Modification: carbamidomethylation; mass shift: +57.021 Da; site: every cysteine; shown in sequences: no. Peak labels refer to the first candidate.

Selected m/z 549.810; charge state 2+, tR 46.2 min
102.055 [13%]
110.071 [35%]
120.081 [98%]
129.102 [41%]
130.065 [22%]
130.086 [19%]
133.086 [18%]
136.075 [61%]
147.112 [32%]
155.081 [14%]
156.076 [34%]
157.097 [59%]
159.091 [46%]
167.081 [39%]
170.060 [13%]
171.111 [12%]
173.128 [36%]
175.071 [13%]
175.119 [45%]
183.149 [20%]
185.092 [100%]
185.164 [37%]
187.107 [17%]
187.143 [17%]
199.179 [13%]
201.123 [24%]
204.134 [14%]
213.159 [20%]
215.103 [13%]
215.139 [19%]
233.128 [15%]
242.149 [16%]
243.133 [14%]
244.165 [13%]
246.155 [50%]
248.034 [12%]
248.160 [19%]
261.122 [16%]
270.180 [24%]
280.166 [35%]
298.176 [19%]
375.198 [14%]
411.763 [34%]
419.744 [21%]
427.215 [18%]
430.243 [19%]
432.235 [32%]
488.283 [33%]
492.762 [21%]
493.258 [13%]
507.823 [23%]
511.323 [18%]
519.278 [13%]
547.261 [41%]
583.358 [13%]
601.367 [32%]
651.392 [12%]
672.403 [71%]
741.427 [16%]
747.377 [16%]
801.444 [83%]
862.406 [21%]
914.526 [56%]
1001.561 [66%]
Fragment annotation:
- y1+, 175.119
- y2+, 246.155
- y3+, 375.198
- y4+, 488.283
- y5+, 601.367
- y6+, 672.403
- y7+, 801.444
- y8+, 914.526
- y9+, 1001.561
- b2+, 185.092
- b3+, 298.176
- b4+, 427.215
- y5-H2O+, 583.358
- b2-H2O+, 167.081
- b3-H2O+, 280.166
- a2+, 157.097
- a3+, 270.180
- internal SI-CO, 173.128
- internal SI, 201.123
- internal IE-CO, 215.139
- internal IE, 243.133
- Imm-E, 102.055
Call: PSIEAILEAR [0.99]
Modifications: none
Formula: C48H83N13O16
Monoisotopic mass: 1097.6081 Da
Share of listed intensity explained: 46%
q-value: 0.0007
Neutral mass: 1097.605 Da

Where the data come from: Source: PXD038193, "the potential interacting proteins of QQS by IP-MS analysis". Sample organism: Arabidopsis thaliana. Experimental condition: material: anthers; time: flower stage 12-15; genotype: QQS overexpression (35S:QQS-Flag); extract: anti-FLAG immunoprecipitation. enzyme=trypsin. Acquired on LTQ with HCD.